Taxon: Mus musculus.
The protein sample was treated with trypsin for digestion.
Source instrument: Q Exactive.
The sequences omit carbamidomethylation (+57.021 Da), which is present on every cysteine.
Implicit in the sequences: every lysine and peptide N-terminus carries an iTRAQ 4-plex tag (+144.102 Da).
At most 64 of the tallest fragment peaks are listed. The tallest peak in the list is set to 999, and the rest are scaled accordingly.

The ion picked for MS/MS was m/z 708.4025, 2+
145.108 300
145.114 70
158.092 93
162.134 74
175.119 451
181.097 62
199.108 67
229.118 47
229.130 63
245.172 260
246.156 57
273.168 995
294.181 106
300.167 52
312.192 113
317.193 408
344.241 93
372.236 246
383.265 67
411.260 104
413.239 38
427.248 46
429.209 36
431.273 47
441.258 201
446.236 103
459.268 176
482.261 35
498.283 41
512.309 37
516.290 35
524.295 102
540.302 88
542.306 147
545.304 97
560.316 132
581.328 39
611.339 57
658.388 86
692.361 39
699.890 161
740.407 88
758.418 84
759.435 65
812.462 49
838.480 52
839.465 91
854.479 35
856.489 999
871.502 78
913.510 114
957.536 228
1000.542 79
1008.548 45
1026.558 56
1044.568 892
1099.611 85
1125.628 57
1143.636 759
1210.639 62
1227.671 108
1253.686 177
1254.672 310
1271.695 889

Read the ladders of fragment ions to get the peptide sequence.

With m/z 708.4025 and charge 2+, the precursor has a neutral mass of 1414.790 Da.

The y series is read from the C-terminus and starts from water plus a proton (19.018):
y1 175.119: +156.101 = R
y2 246.156: +71.037 = A
y3 317.193: +71.037 = A
y4 446.236: +129.043 = E
y5 545.304: +99.068 = V
y6 658.388: +113.084 = L/I
y7 759.435: +101.047 = T
y8 856.489: +97.054 = P
y9 957.536: +101.047 = T
y10 1044.568: +87.032 = S
y11 1143.636: +99.068 = V
How far from the last y ion to MH+? 272.16 = Q with the terminal +144.10

b series, reading in from the N-terminus, initial value a proton (1.007):
b1 273.168: +272.161 = Q with the terminal +144.10
b2 372.236: +99.068 = V
b3 459.268: +87.032 = S
b4 560.316: +101.048 = T
b6 758.418: +198.102 = maybe P + T; order not shown
b7 871.502: +113.084 = L/I
b9 1099.611: +228.109 = maybe D + L/I, or E + V, or M + P; order not shown
From the last b ion to the whole peptide (MH+ - H2O): 298.18 = an unassigned stretch

Assigned peptide QVSTPTLVEAAR, theoretical mass 1414.790 Da. The masses do not tell L from I, so that choice is not read from the ladders.

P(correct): 99%
Fragment matches:
175.119	y1
246.156	y2
317.193	y3
446.236	y4
545.304	y5
658.388	y6
759.435	y7
856.489	y8
957.536	y9
1044.568	y10
1143.636	y11
273.168	b1
372.236	b2
459.268	b3
560.316	b4
758.418	b6
871.502	b7
1099.611	b9
158.092	y1-NH3
229.130	y2-NH3
300.167	y3-NH3
429.209	y4-NH3
838.480	y8-H2O
839.465	y8-NH3
1026.558	y10-H2O
1125.628	y11-H2O
441.258	b3-H2O
542.306	b4-H2O
740.407	b6-H2O
854.479	b7-NH3
245.172	a1
344.241	a2
431.273	a3
699.890	parent-NH3^2
181.097	internal TP-H2O
199.108	internal TP
229.118	internal VE
294.181	internal PTL-H2O
312.192	internal PTL
411.260	internal PTLV
413.239	internal TPTL
540.302	internal PTLVE
611.339	internal PTLVEA
145.108	intact tag